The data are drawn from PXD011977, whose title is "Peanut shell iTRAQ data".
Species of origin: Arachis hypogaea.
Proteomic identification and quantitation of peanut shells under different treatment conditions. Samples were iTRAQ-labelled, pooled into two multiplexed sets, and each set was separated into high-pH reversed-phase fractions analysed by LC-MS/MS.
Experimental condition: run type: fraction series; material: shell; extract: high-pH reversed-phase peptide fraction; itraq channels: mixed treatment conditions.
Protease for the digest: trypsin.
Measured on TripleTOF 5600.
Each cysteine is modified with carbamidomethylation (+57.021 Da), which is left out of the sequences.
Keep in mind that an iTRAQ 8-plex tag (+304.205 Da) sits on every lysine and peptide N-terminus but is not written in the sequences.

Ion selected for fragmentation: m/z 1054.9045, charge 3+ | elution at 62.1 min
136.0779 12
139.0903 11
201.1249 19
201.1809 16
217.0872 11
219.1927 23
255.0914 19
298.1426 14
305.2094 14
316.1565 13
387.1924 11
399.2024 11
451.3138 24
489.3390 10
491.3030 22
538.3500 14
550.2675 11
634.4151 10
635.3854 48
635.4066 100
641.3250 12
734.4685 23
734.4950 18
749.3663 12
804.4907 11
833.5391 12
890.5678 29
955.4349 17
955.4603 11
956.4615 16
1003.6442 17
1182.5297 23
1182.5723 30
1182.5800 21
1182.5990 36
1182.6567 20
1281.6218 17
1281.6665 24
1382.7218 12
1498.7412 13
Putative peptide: WSFDDVQVTDISLADYIGVVPSK (90%)
Molecular formula: C131[13C]14H224N32[15N]2O44
Precursor error: +5.4 ppm
Explained intensity: 37%
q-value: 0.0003
Measured neutral mass: 3161.692 Da
Fragment matches:
451.3138  y1
538.3500  y2
635.4066  y3
734.4685  y4
833.5391  y5
890.5678  y6
1003.6442  y7
955.4349  b5
1182.5723  b7
1281.6218  b8
136.0779  immonium Y